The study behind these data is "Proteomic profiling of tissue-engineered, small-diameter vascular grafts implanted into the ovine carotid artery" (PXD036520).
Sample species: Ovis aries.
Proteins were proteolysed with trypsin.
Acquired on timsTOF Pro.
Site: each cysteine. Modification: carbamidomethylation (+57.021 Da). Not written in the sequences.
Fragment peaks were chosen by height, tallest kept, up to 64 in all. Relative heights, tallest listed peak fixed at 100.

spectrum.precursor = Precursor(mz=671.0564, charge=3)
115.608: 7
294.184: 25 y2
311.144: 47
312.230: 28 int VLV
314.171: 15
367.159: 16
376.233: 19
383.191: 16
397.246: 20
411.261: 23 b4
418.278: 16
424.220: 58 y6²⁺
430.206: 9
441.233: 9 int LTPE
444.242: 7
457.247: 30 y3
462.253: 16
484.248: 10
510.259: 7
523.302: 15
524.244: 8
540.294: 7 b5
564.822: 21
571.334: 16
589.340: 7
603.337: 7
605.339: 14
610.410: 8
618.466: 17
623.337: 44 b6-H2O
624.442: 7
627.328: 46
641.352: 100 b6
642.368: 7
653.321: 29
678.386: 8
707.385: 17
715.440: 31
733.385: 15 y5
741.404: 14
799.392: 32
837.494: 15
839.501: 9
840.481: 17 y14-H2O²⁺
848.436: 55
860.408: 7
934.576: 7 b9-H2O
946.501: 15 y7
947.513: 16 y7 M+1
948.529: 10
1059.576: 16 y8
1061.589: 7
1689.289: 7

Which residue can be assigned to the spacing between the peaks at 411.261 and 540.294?
A gap of 129.033 fits glutamate (E), residue mass 129.043.

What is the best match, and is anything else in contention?
1) VLTPETVLVLVNYIYFK [99%]

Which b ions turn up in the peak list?
b4, b5 and b6.

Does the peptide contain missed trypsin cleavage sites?
It has none.

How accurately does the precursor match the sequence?
Computed m/z 671.0553, giving +1.6 ppm error.

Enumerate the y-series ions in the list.
y2, y3, y5, y6, y7 and y8.